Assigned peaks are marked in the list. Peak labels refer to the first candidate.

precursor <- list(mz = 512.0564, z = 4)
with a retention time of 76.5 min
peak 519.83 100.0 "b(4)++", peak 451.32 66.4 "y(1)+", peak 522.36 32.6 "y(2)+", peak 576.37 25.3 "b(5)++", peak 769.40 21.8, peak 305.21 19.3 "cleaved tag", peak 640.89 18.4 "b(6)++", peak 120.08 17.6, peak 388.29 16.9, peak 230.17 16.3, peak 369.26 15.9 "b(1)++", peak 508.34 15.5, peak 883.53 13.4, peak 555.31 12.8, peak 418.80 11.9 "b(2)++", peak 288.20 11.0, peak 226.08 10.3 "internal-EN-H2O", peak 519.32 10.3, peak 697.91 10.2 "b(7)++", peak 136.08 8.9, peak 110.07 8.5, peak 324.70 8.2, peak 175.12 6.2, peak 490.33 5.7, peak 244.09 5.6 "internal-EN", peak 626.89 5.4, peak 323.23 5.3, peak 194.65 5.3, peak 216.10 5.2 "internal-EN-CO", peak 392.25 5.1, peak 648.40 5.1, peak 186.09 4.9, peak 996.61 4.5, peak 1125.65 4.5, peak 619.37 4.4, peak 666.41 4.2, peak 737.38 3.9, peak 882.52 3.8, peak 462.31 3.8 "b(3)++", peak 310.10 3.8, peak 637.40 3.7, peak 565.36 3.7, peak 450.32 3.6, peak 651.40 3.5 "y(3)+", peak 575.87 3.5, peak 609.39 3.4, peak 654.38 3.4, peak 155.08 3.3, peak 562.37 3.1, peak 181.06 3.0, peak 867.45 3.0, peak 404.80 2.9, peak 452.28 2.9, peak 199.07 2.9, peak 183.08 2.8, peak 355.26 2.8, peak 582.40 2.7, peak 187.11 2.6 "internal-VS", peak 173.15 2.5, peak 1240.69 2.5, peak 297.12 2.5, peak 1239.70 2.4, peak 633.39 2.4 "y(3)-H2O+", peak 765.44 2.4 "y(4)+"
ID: (tmtpro)-K(tmtpro)VSDLENEAK(tmtpro)
Confidence: firm
Other candidates: none in contention
Modified residues: a TMTpro tag on the N-terminus, a TMTpro tag on K1 and a TMTpro tag on K10
Precursor error: -1.0 ppm
Bond coverage: 9 of 9
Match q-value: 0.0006
Species: Homo sapiens
Precursor neutral mass: 2044.196 Da

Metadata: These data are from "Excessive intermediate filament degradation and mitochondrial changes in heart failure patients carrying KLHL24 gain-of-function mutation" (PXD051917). Sampled organism(s): Homo sapiens. Digested with trypsin. MS instrument: Orbitrap Exploris 480 | fragmentation: HCD.